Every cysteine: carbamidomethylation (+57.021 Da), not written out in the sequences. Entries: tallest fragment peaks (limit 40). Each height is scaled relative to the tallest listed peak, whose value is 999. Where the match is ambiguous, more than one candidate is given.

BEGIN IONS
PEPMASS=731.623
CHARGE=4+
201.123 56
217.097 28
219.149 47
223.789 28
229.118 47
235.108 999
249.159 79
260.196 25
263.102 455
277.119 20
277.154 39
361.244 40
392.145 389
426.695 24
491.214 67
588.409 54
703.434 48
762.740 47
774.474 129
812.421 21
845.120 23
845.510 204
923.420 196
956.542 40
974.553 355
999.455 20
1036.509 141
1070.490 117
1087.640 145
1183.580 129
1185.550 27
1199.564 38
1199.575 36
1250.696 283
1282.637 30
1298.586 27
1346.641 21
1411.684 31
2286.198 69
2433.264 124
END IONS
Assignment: DFEVFPEREEGPGAIYIEAADKVTLK 0.99
PTMs: none; Calculated mass: 2922.4651 Da; Explained intensity: 79%; Bond coverage: 13 of 25; Organism: Nitrososphaera viennensis; Neutral mass: 2922.463 Da
Fragment annotation: {"y2": 260.196, "y3": 361.244, "y5": 588.409, "y6": 703.434, "y7": 774.474, "y8": 845.510, "y9": 974.553, "y10": 1087.640, "y11": 1250.696, "y21": 2286.198, "y21+++": 762.740, "y22": 2433.264, "b2": 263.102, "b3": 392.145, "b4": 491.214, "y9-H2O": 956.542, "a2": 235.108, "int. VT": 201.123, "int. EV": 229.118, "int. IY-CO": 249.159, "int. FE": 277.119, "int. IY": 277.154}

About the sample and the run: Taxon: Nitrososphaera viennensis EN76. Recorded for this sample: strain: EN76; material: cells; treatment: copper limitation (TETA chelator); time: 13 days; extract: TRIzol protein extract. The protease used was trypsin. The spectra were recorded on Q Exactive Plus. Fragment m/z values are singly charged equivalents where a charge could be assigned, and as recorded otherwise.